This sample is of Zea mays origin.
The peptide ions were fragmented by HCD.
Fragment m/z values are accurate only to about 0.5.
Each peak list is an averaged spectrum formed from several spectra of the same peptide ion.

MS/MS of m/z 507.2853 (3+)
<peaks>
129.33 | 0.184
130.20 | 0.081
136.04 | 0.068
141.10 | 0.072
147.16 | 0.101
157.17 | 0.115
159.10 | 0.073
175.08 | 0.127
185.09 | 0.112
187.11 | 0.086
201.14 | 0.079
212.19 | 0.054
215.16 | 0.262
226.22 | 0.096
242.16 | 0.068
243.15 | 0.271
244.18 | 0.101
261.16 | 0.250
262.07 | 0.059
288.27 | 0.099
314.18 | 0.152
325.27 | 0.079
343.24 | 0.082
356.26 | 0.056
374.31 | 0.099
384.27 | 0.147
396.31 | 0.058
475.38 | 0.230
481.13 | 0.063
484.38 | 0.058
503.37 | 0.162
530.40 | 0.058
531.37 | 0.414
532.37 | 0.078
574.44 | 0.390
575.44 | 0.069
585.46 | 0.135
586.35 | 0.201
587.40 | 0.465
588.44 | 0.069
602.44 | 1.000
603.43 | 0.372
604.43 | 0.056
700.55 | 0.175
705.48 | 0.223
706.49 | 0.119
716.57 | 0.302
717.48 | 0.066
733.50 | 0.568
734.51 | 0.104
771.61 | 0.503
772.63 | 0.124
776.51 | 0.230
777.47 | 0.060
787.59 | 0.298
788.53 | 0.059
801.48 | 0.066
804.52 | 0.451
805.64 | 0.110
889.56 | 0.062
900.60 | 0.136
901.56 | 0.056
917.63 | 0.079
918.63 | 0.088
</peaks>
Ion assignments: 147.16 y1; 261.16 y2; 374.31 y3; 475.38 y4; 603.43 y5; 716.57 y6; 787.59 y7; 918.63 y8; 157.17 b3++; 384.27 b4; 531.37 b5; 602.44 b6; 733.50 b7; 804.52 b8; 917.63 b9; 243.15 y2-H2O; 503.37 a5; 585.46 y5-H2O or b6-NH3; 900.60 y8-H2O or b9-NH3; 532.37 b5 M+1; 717.48 y6 M+1; 734.51 b7 M+1; 788.53 y7 M+1; 805.64 b8 M+1
Best candidate: RVGAFAMALQTINK, near certain, 99%
Modified residues: none
Formula: C67H114N20O18S
Calculated monoisotopic mass: 1518.8341 Da
Intensity explained: 53%
Backbone bonds with an ion: 11 of 13